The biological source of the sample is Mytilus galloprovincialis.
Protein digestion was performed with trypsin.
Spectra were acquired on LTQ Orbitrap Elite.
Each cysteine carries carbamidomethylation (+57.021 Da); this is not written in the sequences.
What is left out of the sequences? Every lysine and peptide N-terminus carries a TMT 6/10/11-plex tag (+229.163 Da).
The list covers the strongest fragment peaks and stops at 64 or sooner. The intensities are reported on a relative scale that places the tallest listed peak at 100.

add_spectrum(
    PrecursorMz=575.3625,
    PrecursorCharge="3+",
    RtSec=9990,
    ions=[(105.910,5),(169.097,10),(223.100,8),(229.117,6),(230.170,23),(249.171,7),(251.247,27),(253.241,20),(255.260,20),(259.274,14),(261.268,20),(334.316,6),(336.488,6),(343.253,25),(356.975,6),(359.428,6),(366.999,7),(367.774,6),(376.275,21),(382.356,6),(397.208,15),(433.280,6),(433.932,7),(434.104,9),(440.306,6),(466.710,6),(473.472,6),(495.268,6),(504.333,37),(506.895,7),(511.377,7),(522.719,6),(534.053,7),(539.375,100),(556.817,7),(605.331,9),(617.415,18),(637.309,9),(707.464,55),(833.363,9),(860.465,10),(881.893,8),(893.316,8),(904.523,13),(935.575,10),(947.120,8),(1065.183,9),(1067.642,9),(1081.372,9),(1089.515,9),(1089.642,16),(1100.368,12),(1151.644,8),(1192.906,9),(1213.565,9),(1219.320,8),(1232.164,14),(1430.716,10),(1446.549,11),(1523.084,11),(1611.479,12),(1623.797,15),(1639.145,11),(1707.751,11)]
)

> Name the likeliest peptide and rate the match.
LPVPALDATLQK (confidence 99%)

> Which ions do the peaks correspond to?
230.170,intact tag
343.253,b_1
376.275,y_1
397.208,internal PALD
440.306,b_2
504.333,y_2
511.377,a_3
539.375,b_3
617.415,y_3
707.464,b_5
904.523,y_6
935.575,b_7
1089.642,b_9-H2O

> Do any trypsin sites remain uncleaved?
No, none.

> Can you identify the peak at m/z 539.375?
The peak at m/z 539.375 is assigned to b_3, which represents the first 3 residues (LPV), charge 1+.